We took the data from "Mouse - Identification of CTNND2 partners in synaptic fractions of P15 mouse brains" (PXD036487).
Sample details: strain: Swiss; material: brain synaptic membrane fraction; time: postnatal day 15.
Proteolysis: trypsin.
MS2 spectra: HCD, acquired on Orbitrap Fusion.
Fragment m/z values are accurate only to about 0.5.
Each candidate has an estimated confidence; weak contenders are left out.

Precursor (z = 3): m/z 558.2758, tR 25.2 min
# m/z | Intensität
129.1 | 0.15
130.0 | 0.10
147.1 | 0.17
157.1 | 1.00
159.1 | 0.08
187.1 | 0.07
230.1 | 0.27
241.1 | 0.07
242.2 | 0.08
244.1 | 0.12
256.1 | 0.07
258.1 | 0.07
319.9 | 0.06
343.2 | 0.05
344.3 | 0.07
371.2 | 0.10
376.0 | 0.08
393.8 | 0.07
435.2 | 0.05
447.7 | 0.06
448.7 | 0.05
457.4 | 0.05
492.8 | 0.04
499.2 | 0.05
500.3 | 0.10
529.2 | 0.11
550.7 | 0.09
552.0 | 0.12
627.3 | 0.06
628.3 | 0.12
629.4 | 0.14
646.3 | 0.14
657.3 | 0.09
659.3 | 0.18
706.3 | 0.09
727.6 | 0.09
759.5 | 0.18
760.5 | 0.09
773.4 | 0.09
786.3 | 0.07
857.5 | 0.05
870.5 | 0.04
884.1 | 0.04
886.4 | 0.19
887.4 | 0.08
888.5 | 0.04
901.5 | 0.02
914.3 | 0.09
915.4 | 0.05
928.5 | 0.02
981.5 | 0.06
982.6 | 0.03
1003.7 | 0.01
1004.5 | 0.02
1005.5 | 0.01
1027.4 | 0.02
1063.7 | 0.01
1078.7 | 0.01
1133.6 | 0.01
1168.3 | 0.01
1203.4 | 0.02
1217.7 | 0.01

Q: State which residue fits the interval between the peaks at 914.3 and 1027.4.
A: Between the peaks lies a gap of 113.1, matching leucine or isoleucine (L/I), for which the residue mass is 113.1.

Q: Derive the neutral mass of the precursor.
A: (m/z − 1.00728) × 3 = 1671.806 Da.

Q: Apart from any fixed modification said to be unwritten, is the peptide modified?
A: No, none.

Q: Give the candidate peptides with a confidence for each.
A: QREDQEQLQEEIK
Estimated probability: 0.98
Close rivals: none

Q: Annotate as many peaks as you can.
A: 129.1 (y1-H2O) | 147.1 (y1) | 242.2 (y2-H2O) | 371.2 (y3-H2O or y6-H2O++) | 393.8 (b6++) | 435.2 (y7-H2O++) | 529.2 (b4) | 628.3 (y5-H2O) | 646.3 (y5) | 657.3 (b5) | 759.5 (y6) | 760.5 (y6 isotope) | 773.4 (y12++) | 786.3 (b6) | 870.5 (y7-NH3) | 886.4 (a7) | 914.3 (b7) | 915.4 (b7 isotope) | 1027.4 (b8)

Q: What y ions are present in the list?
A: y1, y5, y6 and y12.

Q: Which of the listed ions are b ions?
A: b4, b5, b6, b7 and b8.

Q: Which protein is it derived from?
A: A-kinase anchor protein 9 (Akap9, Q70FJ1), residues 1580 to 1592.